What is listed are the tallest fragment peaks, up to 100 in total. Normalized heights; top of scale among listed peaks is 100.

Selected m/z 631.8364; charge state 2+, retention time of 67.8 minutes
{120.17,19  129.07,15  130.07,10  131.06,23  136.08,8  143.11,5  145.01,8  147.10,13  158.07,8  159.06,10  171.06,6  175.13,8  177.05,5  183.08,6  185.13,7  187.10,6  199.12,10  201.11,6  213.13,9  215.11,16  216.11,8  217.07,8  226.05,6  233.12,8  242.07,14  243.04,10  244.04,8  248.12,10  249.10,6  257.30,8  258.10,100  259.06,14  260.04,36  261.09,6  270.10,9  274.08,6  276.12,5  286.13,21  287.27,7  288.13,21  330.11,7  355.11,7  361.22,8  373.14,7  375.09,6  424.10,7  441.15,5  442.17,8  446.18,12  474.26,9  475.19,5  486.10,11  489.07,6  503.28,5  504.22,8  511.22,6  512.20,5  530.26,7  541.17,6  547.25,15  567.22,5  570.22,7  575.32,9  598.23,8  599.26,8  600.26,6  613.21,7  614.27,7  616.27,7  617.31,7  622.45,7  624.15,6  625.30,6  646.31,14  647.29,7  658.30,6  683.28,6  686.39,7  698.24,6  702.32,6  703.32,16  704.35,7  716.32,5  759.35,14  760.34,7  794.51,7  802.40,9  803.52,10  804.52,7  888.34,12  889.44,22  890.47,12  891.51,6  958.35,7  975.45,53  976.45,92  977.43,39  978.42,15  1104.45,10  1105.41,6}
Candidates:
* [Carbamidomethyl]-TESEIVTWLK: 55%
* TE[Carbamidomethyl]SEIVTWLK: 25%
* other: 20%
Too few site-determining ions to place the modification firmly.
Precursor neutral mass: 1261.658 Da
Ions assigned under the best match: 129.07 y1-H2O, 131.06 a1, 147.10 y1, 242.07 y2-H2O, 260.04 a2 or y2, 270.10 b2-H2O, 288.13 b2, 375.09 b3, 446.18 y3, 486.10 b4-H2O, 504.22 b4, 530.26 y4-NH3, 547.25 y4, 599.26 b5-H2O, 646.31 y5, 647.29 y5 iso1, 698.24 b6-H2O, 716.32 b6, 759.35 y6, 760.34 y6 iso1, 888.34 y7, 975.45 y8, 1104.45 y9, 1105.41 y9 iso1

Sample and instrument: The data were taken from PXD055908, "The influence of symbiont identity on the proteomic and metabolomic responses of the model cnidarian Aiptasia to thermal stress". Origin (species): Exaiptasia diaphana. Sample conditions: material: host tissue fraction (symbionts removed). The peptides result from digestion with trypsin. Spectra were recorded on Orbitrap Fusion Lumos using HCD fragmentation. Low-resolution MS/MS; allow 0.5 m/z on fragment masses.